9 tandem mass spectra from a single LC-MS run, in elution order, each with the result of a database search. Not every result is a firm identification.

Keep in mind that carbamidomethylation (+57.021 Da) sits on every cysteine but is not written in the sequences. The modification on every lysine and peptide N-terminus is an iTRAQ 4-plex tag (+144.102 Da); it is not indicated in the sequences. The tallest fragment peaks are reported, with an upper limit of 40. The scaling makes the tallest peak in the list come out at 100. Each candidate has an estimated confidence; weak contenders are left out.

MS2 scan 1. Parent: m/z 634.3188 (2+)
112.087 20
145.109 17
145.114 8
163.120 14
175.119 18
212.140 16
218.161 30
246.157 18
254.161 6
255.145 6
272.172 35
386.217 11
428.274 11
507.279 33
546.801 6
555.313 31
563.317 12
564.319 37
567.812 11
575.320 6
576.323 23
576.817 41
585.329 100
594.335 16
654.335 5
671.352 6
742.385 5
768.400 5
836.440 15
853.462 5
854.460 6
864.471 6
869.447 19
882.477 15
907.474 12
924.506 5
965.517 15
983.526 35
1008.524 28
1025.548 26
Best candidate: TS(+79.97)KYM(+15.99)PR picked at isotope +1
Confidence in the match: 60%
Other candidates: anything else - 40%
Labelled peaks: 175.12 -> y_1; 272.17 -> y_2; 854.46 -> y_5; 246.16 -> b_1; 254.16 -> y_2-H2O; 255.15 -> y_2-NH3; 218.16 -> a_1; 112.09 -> imm R-NH3; 145.11 -> tag ion

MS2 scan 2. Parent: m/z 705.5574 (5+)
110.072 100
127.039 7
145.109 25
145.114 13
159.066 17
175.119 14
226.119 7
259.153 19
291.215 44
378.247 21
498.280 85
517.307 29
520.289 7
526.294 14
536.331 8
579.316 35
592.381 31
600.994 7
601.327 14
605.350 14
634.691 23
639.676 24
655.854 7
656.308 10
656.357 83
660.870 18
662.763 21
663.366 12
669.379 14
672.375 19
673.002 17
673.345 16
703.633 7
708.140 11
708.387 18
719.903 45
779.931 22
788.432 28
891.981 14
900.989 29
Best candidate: NLGS(+79.97)PPKSPTHAS(+79.97)PQHTQTEKDSTLK picked at isotope +1
Confidence in the match: 50%
Other candidates: NLGS(+79.97)PPKS(+79.97)PTHASPQHTQTEKDSTLK picked at isotope +1 - 25%; NLGS(+79.97)PPKSPT(+79.97)HASPQHTQTEKDSTLK picked at isotope +1 - 5%; anything else - 20%
Labelled peaks under the best match: 291.22 -> y_1; 592.38 -> y_4; 605.35 -> y_8++; 669.38 -> y_9++; 719.90 -> y_10++; 788.43 -> y_11++; 900.99 -> y_13++; 600.99 -> y_13+++; 259.15 -> b_1; 660.87 -> y_9-NH3++; 891.98 -> y_13-H2O++; 498.28 -> b_4-H3PO4; 226.12 -> internal-PQ; 110.07 -> imm H; 145.11 -> tag ion; 601.33 -> y_13+++ M+1

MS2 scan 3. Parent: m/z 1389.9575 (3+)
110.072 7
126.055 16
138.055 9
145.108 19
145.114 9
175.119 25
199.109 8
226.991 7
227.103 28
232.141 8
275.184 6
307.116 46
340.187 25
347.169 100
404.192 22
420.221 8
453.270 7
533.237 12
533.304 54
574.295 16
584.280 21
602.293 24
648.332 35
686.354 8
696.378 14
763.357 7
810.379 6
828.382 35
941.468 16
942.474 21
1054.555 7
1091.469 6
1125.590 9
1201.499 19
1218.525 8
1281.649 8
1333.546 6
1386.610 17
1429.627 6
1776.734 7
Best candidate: SN(+0.98)GPTPELLASSPPDNKS(+79.97)PDEATAADQESEDDLSASR
Confidence in the match: 90%
Other candidates: none
Theoretical neutral mass: 4166.8532 Da
Labelled peaks: 175.12 -> y_1; 420.22 -> y_4; 533.30 -> y_5; 648.33 -> y_6; 763.36 -> y_7; 232.14 -> b_1; 347.17 -> b_2; 404.19 -> b_3; 602.29 -> b_5; 828.38 -> b_7; 941.47 -> b_8; 1054.56 -> b_9; 1125.59 -> b_10; 1218.53 -> y_11-H2O; 1333.55 -> y_12-H2O; 1776.73 -> y_17-H2O; 1429.63 -> y_26-H3PO4++; 584.28 -> b_5-H2O; 810.38 -> b_7-H2O; 1281.65 -> b_12-H2O; 574.30 -> a_5; 199.11 -> internal-PT; 227.10 -> internal-PE; 340.19 -> internal-PEL; 453.27 -> internal-PELL; 696.38 -> internal-PPDNK; 145.11 -> tag ion

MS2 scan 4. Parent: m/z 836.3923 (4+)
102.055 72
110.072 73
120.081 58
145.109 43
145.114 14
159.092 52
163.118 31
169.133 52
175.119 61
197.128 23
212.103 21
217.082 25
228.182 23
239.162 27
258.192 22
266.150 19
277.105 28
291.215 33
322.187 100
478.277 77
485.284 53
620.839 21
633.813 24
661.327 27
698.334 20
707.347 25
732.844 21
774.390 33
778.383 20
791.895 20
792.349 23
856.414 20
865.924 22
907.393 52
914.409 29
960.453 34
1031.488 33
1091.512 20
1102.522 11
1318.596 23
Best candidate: LASS(+79.97)PSRTELESSEEPVSEAAADSLHDFR picked at isotope +1
Confidence in the match: 60%
Other candidates: LAS(+79.97)SPSRTELESSEEPVSEAAADSLHDFR picked at isotope +1 - 25%; anything else - 15%
Labelled peaks under the best match: 175.12 -> y_1; 322.19 -> y_2; 774.39 -> y_6; 960.45 -> y_8; 1031.49 -> y_9; 1102.52 -> y_10; 1318.60 -> y_12; 258.19 -> b_1; 633.81 -> b_10++; 698.33 -> b_11++; 914.41 -> b_15++; 485.28 -> b_4-H3PO4; 732.84 -> b_12-H2O++; 169.13 -> internal-PV-CO; 197.13 -> internal-PV; 217.08 -> internal-ES; 102.06 -> imm E; 110.07 -> imm H; 120.08 -> imm F; 145.11 -> tag ion

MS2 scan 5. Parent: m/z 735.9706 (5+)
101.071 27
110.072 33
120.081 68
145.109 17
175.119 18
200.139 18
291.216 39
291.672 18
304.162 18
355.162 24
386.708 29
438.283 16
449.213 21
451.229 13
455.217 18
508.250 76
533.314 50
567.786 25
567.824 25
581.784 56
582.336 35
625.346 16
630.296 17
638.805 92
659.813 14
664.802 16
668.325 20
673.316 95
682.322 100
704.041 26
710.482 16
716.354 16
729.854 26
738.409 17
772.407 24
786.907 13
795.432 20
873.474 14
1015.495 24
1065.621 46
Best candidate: VRQEDENFNSLLQNGVNLNNS(+79.97)PEEKFK picked at isotope +1
Confidence in the match: 55%
Other candidates: VRQEDENFNSLLQN(+0.98)GVNLNNS(+79.97)PEEKFK - 40%
Labelled peaks under the best match: 291.22 -> y_1; 438.28 -> y_2; 710.48 -> y_3; 1065.62 -> y_6; 533.31 -> y_6++; 772.41 -> b_5; 386.71 -> b_5++; 451.23 -> b_6++; 1015.50 -> b_7; 508.25 -> b_7++; 581.78 -> b_8++; 638.81 -> b_9++; 682.32 -> b_10++; 567.82 -> y_7-H3PO4++; 738.41 -> y_10-H3PO4++; 795.43 -> y_11-H3PO4++; 873.47 -> y_13-H3PO4++; 630.30 -> b_9-NH3++; 673.32 -> b_10-H2O++; 729.85 -> b_11-H2O++; 101.07 -> imm Q; 120.08 -> imm F; 145.11 -> tag ion

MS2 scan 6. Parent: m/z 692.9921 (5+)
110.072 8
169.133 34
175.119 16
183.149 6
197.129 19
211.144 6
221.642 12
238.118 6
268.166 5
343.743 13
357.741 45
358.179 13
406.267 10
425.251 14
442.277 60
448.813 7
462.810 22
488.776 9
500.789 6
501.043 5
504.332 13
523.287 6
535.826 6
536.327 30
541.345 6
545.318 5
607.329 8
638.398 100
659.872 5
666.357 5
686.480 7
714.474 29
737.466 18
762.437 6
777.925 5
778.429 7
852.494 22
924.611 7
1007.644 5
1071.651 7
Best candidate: SKPIPIM(+15.99)PAS(+79.97)PQKGHAVNLLDVPVPVAR picked at isotope +1
Confidence in the match: 80%
Other candidates: SKPIPIM(+15.99)PAS(+79.97)PQKGHAVN(+0.98)LLDVPVPVAR - 5%; anything else - 15%
Labelled peaks under the best match: 175.12 -> y_1; 442.28 -> y_4; 221.64 -> y_4++; 541.35 -> y_5; 638.40 -> y_6; 737.47 -> y_7; 852.49 -> y_8; 714.47 -> b_4; 357.74 -> b_4++; 406.27 -> b_5++; 924.61 -> b_6; 462.81 -> b_6++; 1071.65 -> b_7; 536.33 -> b_7++; 425.25 -> y_4-NH3; 1007.64 -> b_7-CH4SO; 686.48 -> a_4; 169.13 -> internal-VP-CO; 183.15 -> internal-PI-CO; 197.13 -> internal-VP; 211.14 -> internal-PI; 268.17 -> internal-PVA; 358.18 -> internal-PIM(+15.99); 110.07 -> imm H

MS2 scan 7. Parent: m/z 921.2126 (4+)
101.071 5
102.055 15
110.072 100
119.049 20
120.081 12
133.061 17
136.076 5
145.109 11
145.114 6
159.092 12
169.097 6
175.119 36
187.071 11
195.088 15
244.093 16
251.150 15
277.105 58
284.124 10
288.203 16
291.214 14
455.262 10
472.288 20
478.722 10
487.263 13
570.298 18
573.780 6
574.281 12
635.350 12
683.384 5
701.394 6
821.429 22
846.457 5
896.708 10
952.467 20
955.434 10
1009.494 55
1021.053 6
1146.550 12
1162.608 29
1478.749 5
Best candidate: KS(+79.97)GSTDSLNPRPQTTISPADLHGMWYPTVR picked at isotope +1
Confidence in the match: 30%
Other candidates: KSGS(+79.97)TDSLNPRPQTTISPADLHGMWYPTVR picked at isotope +1 - 25%; KSGST(+79.97)DSLNPRPQTTISPADLHGMWYPTVR picked at isotope +1 - 10%; KSGSTDS(+79.97)LNPRPQTTISPADLHGMWYPTVR picked at isotope +1 - 10%; anything else - 25%
Labelled peaks under the best match: 175.12 -> y_1; 472.29 -> y_4; 635.35 -> y_5; 821.43 -> y_6; 952.47 -> y_7; 1009.49 -> y_8; 1146.55 -> y_9; 573.78 -> y_9++; 455.26 -> y_4-NH3; 846.46 -> b_6-H3PO4; 1021.05 -> b_17-H3PO4++; 1162.61 -> b_20-H3PO4++; 169.10 -> internal-PA; 187.07 -> internal-AD; 195.09 -> internal-HG; 251.15 -> internal-LH; 284.12 -> internal-PAD; 101.07 -> imm Q; 110.07 -> imm H; 136.08 -> imm Y; 159.09 -> imm W; 145.11 -> tag ion; 574.28 -> y_9++ M+1

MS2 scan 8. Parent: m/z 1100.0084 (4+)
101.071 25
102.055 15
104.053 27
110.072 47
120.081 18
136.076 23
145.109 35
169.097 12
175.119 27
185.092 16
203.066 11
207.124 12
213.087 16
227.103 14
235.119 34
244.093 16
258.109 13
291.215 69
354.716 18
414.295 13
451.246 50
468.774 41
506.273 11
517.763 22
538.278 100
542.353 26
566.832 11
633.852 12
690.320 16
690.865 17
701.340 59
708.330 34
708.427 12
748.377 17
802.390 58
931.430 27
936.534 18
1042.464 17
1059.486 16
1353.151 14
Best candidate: IRQPS(+79.97)IDLTDDDQTSSVPHSAISDIMSSDQETYSCK picked at isotope +2
Confidence in the match: 90%
Other candidates: none
Theoretical neutral mass: 4393.9811 Da
Labelled peaks: 291.22 -> y_1; 451.25 -> y_2; 538.28 -> y_3; 701.34 -> y_4; 802.39 -> y_5; 931.43 -> y_6; 1059.49 -> y_7; 414.30 -> b_2; 542.35 -> b_3; 517.76 -> b_7++; 1042.46 -> y_7-NH3; 708.43 -> b_5-H3PO4; 354.72 -> b_5-H3PO4++; 936.53 -> b_7-H3PO4; 468.77 -> b_7-H3PO4++; 690.87 -> b_11-H3PO4++; 748.38 -> b_12-H3PO4++; 1353.15 -> b_24-H3PO4++; 203.07 -> internal-SD; 207.12 -> internal-PH-CO; 235.12 -> internal-PH; 244.09 -> internal-DQ; 258.11 -> internal-QE; 506.27 -> internal-PHSAI; 101.07 -> imm Q; 102.06 -> imm E; 104.05 -> imm M; 110.07 -> imm H; 136.08 -> imm Y; 145.11 -> tag ion

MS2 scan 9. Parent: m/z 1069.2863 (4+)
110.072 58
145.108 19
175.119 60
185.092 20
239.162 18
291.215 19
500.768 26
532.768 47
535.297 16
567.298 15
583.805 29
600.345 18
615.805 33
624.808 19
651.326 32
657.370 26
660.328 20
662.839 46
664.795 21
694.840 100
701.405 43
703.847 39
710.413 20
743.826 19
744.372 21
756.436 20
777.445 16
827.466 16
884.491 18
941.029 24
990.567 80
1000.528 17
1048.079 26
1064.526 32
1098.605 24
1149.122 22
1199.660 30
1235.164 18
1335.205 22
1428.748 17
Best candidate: M(+15.99)KGSASES(+79.97)PSASVAEATTTDVQVTPTALLQLDREQIR picked at isotope +2
Confidence in the match: 60%
Other candidates: M(+15.99)KGS(+79.97)ASESPSASVAEATTTDVQVTPTALLQLDREQIR picked at isotope +2 - 15%; M(+15.99)KGSAS(+79.97)ESPSASVAEATTTDVQVTPTALLQLDREQIR picked at isotope +2 - 10%; anything else - 15%
Labelled peaks under the best match: 175.12 -> y_1; 701.41 -> y_5; 827.47 -> y_14++; 941.03 -> y_16++; 990.57 -> y_17++; 1048.08 -> y_18++; 1098.61 -> y_19++; 1149.12 -> y_20++; 1199.66 -> y_21++; 1235.16 -> y_22++; 1335.21 -> y_24++; 532.77 -> b_8-H3PO4++; 624.81 -> b_10-H3PO4++; 664.80 -> b_10-H2O++; 660.33 -> b_11-H3PO4++; 703.85 -> b_12-H3PO4++; 743.83 -> b_12-H2O++; 1064.53 -> p-NH3++++; 185.09 -> internal-PS; 145.11 -> tag ion

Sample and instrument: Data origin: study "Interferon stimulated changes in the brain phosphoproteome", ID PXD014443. The sample originates from Mus musculus. Experimental condition: material: primary astrocytes; extract: singly phosphorylated peptides; fraction: 2. The digest was prepared with trypsin. The peptides were measured on Q Exactive.